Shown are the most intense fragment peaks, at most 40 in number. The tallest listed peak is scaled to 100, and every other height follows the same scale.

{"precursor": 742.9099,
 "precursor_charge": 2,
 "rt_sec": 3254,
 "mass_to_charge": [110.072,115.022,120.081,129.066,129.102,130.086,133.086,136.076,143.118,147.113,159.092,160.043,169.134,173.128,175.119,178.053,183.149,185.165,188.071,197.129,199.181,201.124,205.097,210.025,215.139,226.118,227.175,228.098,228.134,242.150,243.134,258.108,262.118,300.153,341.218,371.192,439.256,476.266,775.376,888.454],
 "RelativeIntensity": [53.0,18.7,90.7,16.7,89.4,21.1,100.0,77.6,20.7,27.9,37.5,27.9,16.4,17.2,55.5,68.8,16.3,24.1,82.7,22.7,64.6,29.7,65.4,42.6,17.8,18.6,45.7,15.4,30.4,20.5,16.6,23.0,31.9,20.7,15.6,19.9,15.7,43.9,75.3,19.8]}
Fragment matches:
ion	m/z
y1	175.119
a2	199.181
b2	227.175
internal LAG	242.150
internal AGE	258.108
internal GEL	300.153
internal LAGE	371.192
y4	476.266
y7	775.376
y8	888.454
Peptide candidates:
1. LLAGELLPSDGMIR	strong
Modifications: none | Chemical formula: C65H113N17O20S | Calculated mass: 1483.8069 Da | Mass error: -1.1 ppm | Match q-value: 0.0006

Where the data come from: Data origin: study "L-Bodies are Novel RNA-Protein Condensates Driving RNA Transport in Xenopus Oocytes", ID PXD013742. organism=Xenopus laevis. Sample conditions: material: oocyte lysate, cross-linked, size-exclusion void-volume fractions; time: stage II oocyte. Proteolysis: trypsin. Recorded on Q Exactive.